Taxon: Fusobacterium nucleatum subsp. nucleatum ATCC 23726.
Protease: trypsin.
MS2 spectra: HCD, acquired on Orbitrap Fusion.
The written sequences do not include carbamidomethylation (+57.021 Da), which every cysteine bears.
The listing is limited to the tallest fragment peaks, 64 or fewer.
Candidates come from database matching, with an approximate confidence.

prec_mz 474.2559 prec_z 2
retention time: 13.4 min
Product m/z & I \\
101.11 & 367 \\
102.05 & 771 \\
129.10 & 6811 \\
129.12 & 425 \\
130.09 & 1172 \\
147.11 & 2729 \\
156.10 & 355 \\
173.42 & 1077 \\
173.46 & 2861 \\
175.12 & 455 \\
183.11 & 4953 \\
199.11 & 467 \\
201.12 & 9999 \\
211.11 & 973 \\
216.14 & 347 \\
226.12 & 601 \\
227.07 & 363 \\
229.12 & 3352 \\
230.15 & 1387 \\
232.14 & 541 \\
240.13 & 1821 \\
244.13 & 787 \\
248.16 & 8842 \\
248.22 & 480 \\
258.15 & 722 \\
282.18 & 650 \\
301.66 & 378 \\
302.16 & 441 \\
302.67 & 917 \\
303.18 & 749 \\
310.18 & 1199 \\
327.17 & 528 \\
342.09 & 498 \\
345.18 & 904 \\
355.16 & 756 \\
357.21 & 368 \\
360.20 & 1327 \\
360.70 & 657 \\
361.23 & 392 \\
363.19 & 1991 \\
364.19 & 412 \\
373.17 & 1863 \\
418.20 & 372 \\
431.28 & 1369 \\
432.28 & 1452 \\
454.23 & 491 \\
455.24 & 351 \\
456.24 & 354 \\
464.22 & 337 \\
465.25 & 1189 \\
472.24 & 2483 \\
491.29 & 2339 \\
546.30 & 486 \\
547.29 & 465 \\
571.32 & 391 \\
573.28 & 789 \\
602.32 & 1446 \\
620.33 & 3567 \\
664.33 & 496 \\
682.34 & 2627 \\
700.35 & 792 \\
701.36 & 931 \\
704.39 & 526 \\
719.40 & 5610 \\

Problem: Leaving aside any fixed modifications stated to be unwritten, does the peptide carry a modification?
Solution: None.

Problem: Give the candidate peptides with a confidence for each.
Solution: EVVEKDTK, secure

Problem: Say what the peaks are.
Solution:
a2 201.12
y2 248.16
y1-H2O 129.10
y6 719.40
y5 620.33
b2 229.12
y1 147.11
b6-H2O 682.34
VEKD internal 472.24
y4 491.29
y3 363.19
EKD internal 373.17
EK-H2O internal 240.13
y5-H2O 602.32
y2-H2O 230.15
y6^2 360.20
b3-H2O 310.18
prec-H2O^2 465.25
y1-NH3 130.09
b2-H2O 211.11
y3-H2O 345.18
b6 700.35
KD internal 244.13
a1 102.05
EKD-H2O internal 355.16
EK internal 258.15
y5-H2O^2 301.66
VEK internal 357.21
imm(K) 101.11

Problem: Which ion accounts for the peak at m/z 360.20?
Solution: The peak at m/z 360.20 is assigned to y6^2, which represents the last 6 residues (VEKDTK), charge 2+.

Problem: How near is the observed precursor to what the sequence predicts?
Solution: Since the calculated m/z is 474.2558, the error works out to +0.1 ppm.

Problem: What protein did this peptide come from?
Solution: Lon protease (lon, Q8RHK0), residues 552 to 559.